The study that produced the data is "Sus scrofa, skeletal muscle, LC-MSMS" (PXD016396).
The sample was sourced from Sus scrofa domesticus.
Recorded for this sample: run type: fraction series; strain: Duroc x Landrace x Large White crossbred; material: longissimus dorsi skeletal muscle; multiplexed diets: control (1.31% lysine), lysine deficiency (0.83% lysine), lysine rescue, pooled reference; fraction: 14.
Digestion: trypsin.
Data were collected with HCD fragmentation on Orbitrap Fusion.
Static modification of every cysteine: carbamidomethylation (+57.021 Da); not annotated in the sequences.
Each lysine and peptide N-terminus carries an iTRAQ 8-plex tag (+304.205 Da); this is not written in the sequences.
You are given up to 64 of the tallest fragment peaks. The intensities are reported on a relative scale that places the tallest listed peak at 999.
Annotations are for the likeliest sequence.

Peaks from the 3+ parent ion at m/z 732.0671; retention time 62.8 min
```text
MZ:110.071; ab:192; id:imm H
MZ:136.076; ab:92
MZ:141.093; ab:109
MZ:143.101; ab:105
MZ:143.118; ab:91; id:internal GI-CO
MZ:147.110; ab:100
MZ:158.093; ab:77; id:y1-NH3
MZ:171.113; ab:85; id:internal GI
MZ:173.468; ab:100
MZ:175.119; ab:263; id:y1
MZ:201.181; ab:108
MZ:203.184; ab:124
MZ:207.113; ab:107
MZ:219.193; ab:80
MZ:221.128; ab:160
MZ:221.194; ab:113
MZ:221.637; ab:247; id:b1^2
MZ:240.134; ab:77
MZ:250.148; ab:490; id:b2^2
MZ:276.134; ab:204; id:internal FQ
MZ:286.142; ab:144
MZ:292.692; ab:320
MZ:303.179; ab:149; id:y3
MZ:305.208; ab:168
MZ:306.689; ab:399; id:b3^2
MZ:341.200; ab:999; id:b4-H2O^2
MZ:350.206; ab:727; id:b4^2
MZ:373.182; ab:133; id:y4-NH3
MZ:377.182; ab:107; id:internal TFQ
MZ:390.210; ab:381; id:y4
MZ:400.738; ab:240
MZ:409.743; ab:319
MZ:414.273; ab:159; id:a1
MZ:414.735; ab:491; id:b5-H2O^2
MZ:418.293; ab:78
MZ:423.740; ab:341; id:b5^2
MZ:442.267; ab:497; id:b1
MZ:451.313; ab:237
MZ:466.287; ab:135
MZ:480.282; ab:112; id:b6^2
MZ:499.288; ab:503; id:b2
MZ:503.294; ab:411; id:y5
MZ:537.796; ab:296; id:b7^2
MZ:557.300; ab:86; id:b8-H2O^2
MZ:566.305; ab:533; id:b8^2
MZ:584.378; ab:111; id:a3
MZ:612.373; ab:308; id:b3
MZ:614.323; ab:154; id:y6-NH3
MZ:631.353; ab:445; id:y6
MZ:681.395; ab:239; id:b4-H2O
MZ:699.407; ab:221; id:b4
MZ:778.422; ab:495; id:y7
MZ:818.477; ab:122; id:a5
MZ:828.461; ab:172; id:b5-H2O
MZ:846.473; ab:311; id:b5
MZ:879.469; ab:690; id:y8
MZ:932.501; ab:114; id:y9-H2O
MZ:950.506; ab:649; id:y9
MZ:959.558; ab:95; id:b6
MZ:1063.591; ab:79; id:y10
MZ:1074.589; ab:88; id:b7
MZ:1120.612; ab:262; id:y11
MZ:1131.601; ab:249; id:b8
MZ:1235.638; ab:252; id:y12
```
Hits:
  HGISFIDGLATFQISGAR [99%]
Modified residues: only the fixed ones
Molecular formula: C92[13C]7H156N27[15N]O28
Calculated monoisotopic mass: 2193.1849 Da
Mass error: -2.5 ppm
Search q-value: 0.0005
Protein: Titin (A0A480SN35)
Species: Sus scrofa
Precursor neutral mass: 2193.179 Da